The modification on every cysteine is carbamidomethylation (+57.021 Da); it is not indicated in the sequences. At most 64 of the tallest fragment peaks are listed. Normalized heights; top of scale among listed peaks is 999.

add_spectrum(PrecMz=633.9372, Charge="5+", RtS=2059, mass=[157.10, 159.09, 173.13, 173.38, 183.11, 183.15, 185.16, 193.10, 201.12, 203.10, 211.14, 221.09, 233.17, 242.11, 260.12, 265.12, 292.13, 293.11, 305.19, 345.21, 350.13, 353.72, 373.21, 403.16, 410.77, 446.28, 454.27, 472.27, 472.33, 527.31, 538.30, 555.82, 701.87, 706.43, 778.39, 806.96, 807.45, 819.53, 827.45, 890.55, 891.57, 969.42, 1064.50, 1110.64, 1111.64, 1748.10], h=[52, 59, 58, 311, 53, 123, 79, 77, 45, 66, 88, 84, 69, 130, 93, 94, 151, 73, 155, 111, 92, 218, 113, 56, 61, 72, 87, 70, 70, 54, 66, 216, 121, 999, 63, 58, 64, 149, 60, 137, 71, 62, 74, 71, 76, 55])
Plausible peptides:
* TTGIVLDSGDGVTHTVPIYEGYALPHAILR (90%)
Calculated mass: 3164.6506 Da; Share of listed intensity explained: 74%; Bonds covered: 11 of 29; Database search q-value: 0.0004; Observed mass: 3164.650 Da
Explained peaks:
- y5²⁺, 305.19
- y6, 706.43
- y6²⁺, 353.72
- y7, 819.53
- y8, 890.55
- y9²⁺, 527.31
- y10, 1110.64
- y10²⁺, 555.82
- y12²⁺, 701.87
- y14³⁺, 538.30
- b2, 203.10
- b3, 260.12
- b4, 373.21
- y6-NH3²⁺, 345.21
- b3-H2O, 242.11
- b5-H2O, 454.27
- int(GV), 157.10
- int(VT-CO), 173.13
- int(VT-H2O), 183.11
- int(PI-CO), 183.15
- int(GY-CO), 193.10
- int(VT), 201.12
- int(PI), 211.14
- int(GY), 221.09
- int(YE-CO), 265.12
- int(GYA), 292.13
- int(YE), 293.11
- int(YEG), 350.13
- y10 iso1, 1111.64

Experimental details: Proteins were subjected to digestion with trypsin. Acquired on LTQ Orbitrap Velos with HCD.